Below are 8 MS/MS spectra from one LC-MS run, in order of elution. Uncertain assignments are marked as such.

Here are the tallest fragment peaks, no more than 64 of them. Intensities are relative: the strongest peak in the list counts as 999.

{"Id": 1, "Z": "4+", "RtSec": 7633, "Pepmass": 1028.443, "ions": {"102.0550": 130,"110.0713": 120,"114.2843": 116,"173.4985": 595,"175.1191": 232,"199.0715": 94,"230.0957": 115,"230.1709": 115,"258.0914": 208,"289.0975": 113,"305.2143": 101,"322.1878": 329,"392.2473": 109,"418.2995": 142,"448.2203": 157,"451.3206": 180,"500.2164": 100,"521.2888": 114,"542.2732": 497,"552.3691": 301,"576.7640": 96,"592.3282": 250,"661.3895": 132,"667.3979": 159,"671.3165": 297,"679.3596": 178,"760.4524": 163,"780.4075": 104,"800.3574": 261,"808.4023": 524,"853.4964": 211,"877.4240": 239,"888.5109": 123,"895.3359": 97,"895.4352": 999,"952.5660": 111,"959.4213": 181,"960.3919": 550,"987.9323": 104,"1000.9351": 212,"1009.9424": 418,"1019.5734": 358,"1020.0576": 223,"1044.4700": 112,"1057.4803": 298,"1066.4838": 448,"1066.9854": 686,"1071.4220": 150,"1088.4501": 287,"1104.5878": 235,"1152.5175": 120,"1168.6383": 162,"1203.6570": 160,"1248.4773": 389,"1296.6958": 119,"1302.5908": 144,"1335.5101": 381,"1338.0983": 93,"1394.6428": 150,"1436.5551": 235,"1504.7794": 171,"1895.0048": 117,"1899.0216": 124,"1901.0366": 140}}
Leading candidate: (tmtpro)-SEASESPC(cam)LEC(cam)PEHTLPSTEGATSC(cam)QC(cam)EEGYFR as its M+1 isotope
Confidence in the match: confident, 99%
Chemical formula: C162[13C]7H258N44[15N]2O65S4
Theoretical neutral mass: 4108.7356 Da
Taxon: Mus musculus
Measured neutral mass: 4109.743 Da (M+1 peak)
Order not shown by the fragments: P7-C8, L9-E10, C11-H14, P17-A22, G30-Y31
Ion assignments:
* 102.0550 = immonium E
* 110.0713 = immonium H
* 175.1191 = y1
* 230.0957 = int. PC(cam)-CO
* 258.0914 = int. PC(cam)
* 289.0975 = int. C(cam)Q
* 305.2143 = cleaved tag
* 322.1878 = y2
* 392.2473 = b1
* 500.2164 = int. PC(cam)LE
* 521.2888 = b2
* 542.2732 = y4
* 592.3282 = b3
* 671.3165 = y5
* 679.3596 = b4
* 780.4075 = a5
* 800.3574 = y6
* 808.4023 = b5
* 877.4240 = b6-H2O
* 895.4352 = b6
* 959.4213 = b14++
* 960.3919 = y7
* 1000.9351 = b15-H2O++
* 1009.9424 = b15++
* 1057.4803 = b16-H2O++
* 1066.4838 = b16++
* 1066.9854 = b16++ M+1
* 1071.4220 = y8-NH3
* 1088.4501 = y8
* 1152.5175 = b8
* 1248.4773 = y9
* 1335.5101 = y10
* 1394.6428 = b10
* 1436.5551 = y11

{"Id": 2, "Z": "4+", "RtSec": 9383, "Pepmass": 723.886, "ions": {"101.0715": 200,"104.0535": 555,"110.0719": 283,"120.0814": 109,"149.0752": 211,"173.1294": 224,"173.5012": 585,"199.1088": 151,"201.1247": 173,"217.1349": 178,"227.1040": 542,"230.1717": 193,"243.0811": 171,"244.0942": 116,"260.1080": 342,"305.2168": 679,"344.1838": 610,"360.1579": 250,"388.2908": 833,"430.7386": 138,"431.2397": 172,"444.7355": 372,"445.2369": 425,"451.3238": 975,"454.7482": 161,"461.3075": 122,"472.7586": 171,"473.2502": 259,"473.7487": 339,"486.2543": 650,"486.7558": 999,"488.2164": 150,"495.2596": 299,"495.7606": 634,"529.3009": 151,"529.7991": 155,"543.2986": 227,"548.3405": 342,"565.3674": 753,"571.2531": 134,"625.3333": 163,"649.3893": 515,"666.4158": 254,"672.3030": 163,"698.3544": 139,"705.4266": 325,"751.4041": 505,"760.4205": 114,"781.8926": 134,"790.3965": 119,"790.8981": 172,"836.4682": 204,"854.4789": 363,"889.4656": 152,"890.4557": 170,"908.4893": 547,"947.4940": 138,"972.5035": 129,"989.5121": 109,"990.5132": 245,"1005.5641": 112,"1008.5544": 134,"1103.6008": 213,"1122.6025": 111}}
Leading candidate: MQTDK(tmtpro)PFDQTTISLQMGTNK(tmtpro)
Confidence in the match: probable, 90%
Chemical formula: C112[13C]14H208N28[15N]4O40S2
Theoretical neutral mass: 2891.5018 Da
Taxon: Mus musculus
Measured neutral mass: 2891.515 Da
Order not shown by the fragments: M1-Q2, T3-K5, P6-Q9, T10-Q15, M16-G17
Ion assignments:
* 101.0715 = immonium Q
* 104.0535 = immonium M
* 120.0814 = immonium F
* 243.0811 = b2-NH3
* 260.1080 = b2
* 305.2168 = cleaved tag
* 360.1579 = int. PFD
* 451.3238 = y1
* 454.7482 = b5++
* 488.2164 = int. PFDQ
* 548.3405 = y2-NH3
* 565.3674 = y2
* 649.3893 = y3-NH3
* 666.4158 = y3
* 698.3544 = b9++
* 705.4266 = y4-H2O
* 790.3965 = b11-H2O++
* 790.8981 = b11-H2O++ M+1
* 836.4682 = y5-H2O
* 854.4789 = y5
* 890.4557 = b13-H2O++
* 908.4893 = b5
* 947.4940 = b14-NH3++

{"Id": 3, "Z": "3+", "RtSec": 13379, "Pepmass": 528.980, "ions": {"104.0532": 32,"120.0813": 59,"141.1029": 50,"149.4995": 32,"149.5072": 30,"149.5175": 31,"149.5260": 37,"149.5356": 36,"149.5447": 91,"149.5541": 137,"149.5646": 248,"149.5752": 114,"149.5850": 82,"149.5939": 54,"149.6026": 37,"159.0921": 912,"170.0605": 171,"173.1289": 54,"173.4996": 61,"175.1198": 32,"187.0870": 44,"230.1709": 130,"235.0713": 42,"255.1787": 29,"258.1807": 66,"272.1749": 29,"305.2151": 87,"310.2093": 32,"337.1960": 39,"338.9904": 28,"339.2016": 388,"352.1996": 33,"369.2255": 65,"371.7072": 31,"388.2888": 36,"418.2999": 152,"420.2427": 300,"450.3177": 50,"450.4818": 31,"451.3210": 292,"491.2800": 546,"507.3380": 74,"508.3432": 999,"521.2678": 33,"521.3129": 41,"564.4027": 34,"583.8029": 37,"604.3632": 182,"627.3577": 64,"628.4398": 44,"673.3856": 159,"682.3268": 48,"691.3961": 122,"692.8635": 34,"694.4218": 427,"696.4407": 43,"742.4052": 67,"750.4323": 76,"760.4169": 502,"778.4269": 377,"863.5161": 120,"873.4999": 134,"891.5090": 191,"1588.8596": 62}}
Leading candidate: (tmtpro)-N(deam)ALSSLWGK(tmtpro)
Confidence in the match: confident, 99%
Chemical formula: C60[13C]14H119N13[15N]4O20
Theoretical neutral mass: 1583.9168 Da
Taxon: Mus musculus
Measured neutral mass: 1583.918 Da
Order not shown by the fragments: none
Ion assignments:
* 159.0921 = immonium W
* 305.2151 = cleaved tag
* 339.2016 = y3-NH3++
* 420.2427 = b1
* 451.3210 = y1
* 491.2800 = b2
* 508.3432 = y2
* 604.3632 = b3
* 673.3856 = b4-H2O
* 691.3961 = b4
* 694.4218 = y3
* 750.4323 = a5
* 760.4169 = b5-H2O
* 778.4269 = b5
* 863.5161 = a6
* 873.4999 = b6-H2O
* 891.5090 = b6

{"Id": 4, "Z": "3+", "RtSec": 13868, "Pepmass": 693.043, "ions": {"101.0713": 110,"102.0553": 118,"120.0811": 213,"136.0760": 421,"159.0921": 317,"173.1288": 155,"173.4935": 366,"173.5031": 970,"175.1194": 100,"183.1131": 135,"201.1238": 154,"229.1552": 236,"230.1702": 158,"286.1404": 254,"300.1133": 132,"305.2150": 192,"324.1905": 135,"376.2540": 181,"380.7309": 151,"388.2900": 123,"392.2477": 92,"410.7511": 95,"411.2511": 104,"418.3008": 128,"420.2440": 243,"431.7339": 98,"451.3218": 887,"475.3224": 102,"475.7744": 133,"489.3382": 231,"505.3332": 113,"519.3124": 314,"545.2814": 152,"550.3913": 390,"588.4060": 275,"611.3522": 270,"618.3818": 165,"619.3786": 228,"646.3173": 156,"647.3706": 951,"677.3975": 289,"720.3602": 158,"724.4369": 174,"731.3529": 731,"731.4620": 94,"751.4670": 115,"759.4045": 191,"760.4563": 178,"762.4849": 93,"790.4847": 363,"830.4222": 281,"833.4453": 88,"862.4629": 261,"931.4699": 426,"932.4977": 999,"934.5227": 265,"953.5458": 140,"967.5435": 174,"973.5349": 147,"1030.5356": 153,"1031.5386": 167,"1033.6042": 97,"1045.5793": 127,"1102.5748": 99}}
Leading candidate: (tmtpro)-SLNN(deam)QIETLLTPEGSR
Confidence in the match: possible, 60%
Lower-ranked matches: (tmtpro)-SLNNQ(deam)IETLLTPEGSR, unlikely, 25%
Same sequence; the site is what is uncertain.
Taxon: Mus musculus
Measured neutral mass: 2076.107 Da
Ion assignments (best match):
* 101.0713 = immonium Q
* 102.0553 = immonium E
* 175.1194 = y1
* 305.2150 = cleaved tag
* 392.2477 = b1
* 505.3332 = b2
* 619.3786 = b3
* 646.3173 = y6
* 759.4045 = y7
* 862.4629 = b5
* 973.5349 = y9
* 1102.5748 = y10

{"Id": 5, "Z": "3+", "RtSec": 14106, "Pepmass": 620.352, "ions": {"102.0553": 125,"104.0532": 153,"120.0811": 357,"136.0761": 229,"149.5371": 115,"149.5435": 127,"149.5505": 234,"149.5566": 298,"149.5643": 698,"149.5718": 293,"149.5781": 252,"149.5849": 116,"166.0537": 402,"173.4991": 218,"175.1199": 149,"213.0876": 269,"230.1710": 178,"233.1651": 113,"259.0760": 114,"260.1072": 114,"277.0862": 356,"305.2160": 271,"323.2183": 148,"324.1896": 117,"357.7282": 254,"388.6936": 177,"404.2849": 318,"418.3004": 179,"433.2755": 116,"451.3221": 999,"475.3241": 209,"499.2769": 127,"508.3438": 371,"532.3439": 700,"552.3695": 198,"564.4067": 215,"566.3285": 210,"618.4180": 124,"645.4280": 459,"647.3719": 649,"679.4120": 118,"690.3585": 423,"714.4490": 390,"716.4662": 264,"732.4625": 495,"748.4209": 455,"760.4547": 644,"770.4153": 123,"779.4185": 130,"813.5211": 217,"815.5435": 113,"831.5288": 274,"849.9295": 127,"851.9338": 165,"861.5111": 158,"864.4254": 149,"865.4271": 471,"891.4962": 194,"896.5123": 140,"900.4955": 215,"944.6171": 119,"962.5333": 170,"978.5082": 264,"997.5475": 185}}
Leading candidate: (tmtpro)-INSEIPPLPFPSSR as its M+1 isotope
Confidence in the match: confident, 99%
Chemical formula: C79[13C]7H137N19[15N]2O24
Theoretical neutral mass: 1857.0321 Da
Taxon: Mus musculus
Measured neutral mass: 1858.034 Da (M+1 peak)
Order not shown by the fragments: S3-E4, P7-L8, P9-S13
Ion assignments:
* 102.0553 = immonium E
* 120.0811 = immonium F
* 175.1199 = y1
* 305.2160 = cleaved tag
* 418.3004 = b1
* 499.2769 = y9++
* 532.3439 = b2
* 690.3585 = y6
* 748.4209 = b4
* 861.5111 = b5
* 900.4955 = y8
* 997.5475 = y9

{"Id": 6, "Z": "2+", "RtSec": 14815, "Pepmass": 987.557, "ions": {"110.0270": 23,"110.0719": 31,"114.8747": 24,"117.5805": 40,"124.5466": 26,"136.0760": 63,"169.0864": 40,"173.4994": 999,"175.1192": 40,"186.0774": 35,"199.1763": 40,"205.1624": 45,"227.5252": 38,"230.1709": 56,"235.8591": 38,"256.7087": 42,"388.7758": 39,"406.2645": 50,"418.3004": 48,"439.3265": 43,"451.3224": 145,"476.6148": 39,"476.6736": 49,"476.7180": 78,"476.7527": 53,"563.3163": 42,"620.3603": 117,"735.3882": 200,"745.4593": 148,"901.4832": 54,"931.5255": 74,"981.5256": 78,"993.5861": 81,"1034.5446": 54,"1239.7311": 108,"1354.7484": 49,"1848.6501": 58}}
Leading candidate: (tmtpro)-TVDN(deam)FVALATGEK(tmtpro)
Confidence in the match: likely, 75%
Measured neutral mass: 1973.099 Da
Ion assignments:
* 406.2645 = b1
* 451.3224 = y1
* 620.3603 = b3
* 735.3882 = b4
* 981.5256 = b6
* 993.5861 = y7
* 1034.5446 = b7-H2O
* 1239.7311 = y9
* 1354.7484 = y10

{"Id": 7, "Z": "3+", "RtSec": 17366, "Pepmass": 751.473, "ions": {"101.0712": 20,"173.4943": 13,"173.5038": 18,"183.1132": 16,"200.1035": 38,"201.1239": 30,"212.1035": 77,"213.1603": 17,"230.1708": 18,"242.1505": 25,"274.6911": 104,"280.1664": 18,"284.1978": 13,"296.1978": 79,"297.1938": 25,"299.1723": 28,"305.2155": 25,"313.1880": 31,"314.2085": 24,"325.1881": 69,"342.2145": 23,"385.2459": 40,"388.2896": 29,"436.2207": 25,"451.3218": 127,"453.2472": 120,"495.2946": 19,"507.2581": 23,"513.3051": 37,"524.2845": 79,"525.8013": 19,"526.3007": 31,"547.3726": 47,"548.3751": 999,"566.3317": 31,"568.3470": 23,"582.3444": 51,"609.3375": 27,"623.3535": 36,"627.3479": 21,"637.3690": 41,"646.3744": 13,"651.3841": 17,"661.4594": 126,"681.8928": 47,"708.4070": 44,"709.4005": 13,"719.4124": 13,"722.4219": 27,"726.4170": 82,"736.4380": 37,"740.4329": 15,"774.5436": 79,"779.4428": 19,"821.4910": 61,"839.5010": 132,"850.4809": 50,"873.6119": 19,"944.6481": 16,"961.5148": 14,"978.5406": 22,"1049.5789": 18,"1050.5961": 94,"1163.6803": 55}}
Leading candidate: not identified
Measured neutral mass: 2251.397 Da

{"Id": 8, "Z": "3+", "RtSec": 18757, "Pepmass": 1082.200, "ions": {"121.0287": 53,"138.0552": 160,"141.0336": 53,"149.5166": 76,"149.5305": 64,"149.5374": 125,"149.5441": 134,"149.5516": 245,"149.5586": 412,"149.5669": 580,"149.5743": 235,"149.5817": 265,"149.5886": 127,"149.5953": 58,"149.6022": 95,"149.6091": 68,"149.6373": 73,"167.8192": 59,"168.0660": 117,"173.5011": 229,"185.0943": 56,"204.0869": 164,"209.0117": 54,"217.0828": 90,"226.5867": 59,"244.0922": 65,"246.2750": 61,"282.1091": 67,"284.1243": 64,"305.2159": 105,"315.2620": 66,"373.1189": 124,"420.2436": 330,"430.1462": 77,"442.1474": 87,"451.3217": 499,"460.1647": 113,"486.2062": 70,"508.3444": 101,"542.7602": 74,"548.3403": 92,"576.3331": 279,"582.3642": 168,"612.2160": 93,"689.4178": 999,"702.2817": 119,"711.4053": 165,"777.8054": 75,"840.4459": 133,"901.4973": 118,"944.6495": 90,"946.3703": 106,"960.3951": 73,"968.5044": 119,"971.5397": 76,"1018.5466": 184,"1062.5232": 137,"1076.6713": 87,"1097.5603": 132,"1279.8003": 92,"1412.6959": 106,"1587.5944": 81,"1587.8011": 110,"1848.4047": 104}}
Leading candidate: (tmtpro)-N(deam)GVLPDC(cam)LTDGADVVSDLEQEEMK(tmtpro) as its M+1 isotope
Confidence in the match: probable, 90%
Chemical formula: C124[13C]14H225N29[15N]4O51S2
Theoretical neutral mass: 3242.5820 Da
Taxon: Mus musculus
Measured neutral mass: 3243.578 Da (M+1 peak)
Order not shown by the fragments: G2-V3, P5-D6, C7-V15, S16-L18
Ion assignments:
* 244.0922 = int. DGA
* 305.2159 = cleaved tag
* 373.1189 = int. PDC(cam)
* 420.2436 = b1
* 451.3217 = y1
* 486.2062 = int. LPDC(cam)
* 548.3403 = a3
* 576.3331 = b3
* 582.3642 = y2
* 689.4178 = b4
* 702.2817 = int. PDC(cam)LTD
* 711.4053 = y3
* 840.4459 = y4
* 901.4973 = b6
* 968.5044 = y5
* 1097.5603 = y6
* 1412.6959 = y9

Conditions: The sample was sourced from Mus musculus. The protein sample was treated with trypsin for digestion. Instrument = Orbitrap Fusion; fragmentation = HCD.